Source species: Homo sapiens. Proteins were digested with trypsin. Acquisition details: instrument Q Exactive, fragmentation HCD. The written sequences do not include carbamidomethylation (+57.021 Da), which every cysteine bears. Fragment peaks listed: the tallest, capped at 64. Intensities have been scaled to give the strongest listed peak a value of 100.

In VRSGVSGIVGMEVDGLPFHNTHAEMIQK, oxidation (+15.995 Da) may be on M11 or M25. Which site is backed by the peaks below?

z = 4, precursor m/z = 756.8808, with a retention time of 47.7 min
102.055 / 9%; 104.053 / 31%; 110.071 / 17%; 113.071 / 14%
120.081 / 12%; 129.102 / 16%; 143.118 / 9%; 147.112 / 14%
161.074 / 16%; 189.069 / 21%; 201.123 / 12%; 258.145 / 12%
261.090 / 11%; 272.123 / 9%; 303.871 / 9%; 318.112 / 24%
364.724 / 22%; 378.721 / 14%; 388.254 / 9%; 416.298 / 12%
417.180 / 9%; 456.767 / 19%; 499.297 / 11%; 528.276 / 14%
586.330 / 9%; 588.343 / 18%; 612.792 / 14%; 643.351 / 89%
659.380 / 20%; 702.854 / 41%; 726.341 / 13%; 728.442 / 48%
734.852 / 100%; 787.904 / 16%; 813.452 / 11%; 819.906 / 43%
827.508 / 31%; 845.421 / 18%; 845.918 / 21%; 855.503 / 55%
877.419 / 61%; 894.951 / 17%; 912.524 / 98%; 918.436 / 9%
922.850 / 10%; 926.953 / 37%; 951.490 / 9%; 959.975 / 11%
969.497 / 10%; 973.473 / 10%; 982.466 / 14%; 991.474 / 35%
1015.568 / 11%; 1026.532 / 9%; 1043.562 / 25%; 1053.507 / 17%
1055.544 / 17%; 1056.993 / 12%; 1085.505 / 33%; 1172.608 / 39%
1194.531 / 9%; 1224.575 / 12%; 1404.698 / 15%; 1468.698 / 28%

The assignment to M25 agrees with y12++ at 734.852, y14++ at 819.906 and y15++ at 877.419, while the assignment to M11 does not. The modification is assigned to M25: VRSGVSGIVGMEVDGLPFHNTHAEM[Oxidation]IQK.

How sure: 99%
Matched peaks:
ion	m/z
imm. E	102.06
imm. M	104.05
imm. H	110.07
b2-NH3++	120.08
y1-H2O+	129.10
y1+	147.11
int. GM-CO	161.07
int. GM	189.07
y2-NH3+	258.15
int. ME	261.09
int. VDG	272.12
int. GME	318.11
b8++	378.72
y3+	388.25
int. VGME	417.18
b10++	456.77
b5+	499.30
b6+	586.33
y10++	612.79
b7+	643.35
y12-CH4SO++	702.85
y12-NH3++	726.34
y12++	734.85
y14-CH4SO++	787.90
y14++	819.91
a9+	827.51
y15-CH4SO++	845.42
y15-CH4SO++ 13C	845.92
b9+	855.50
y15++	877.42
y16-CH4SO++	894.95
b10+	912.52
y16-NH3++	918.44
y16++	926.95
b19++	969.50
y8+	973.47
y17-H2O++	982.47
y17++	991.47
a11+	1015.57
b11+	1043.56
y19-CH4SO++	1053.51
y18++	1056.99
y19++	1085.51
b12+	1172.61
y10+	1224.58
y12-CH4SO+	1404.70
y12+	1468.70